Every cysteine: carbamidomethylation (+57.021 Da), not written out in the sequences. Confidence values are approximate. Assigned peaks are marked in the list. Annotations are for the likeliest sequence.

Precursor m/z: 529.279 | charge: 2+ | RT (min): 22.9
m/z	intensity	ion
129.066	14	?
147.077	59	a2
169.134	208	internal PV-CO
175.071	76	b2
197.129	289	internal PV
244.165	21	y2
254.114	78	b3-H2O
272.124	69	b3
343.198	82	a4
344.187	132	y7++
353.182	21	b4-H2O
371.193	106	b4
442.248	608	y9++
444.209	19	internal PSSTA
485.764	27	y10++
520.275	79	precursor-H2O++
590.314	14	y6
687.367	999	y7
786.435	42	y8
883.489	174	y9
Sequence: SSPVPSSTAPK 99%
Modified residues: none
Formula: C45H76N12O17
From protein: Rabenosyn-5 (RBSN, Q9H1K0)
Residues: 577-587
Precursor neutral mass: 1056.543 Da
Order not fixed by the main ion series: S6-A9, P10-K11

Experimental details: Species: Homo sapiens. Fragmentation type: HCD.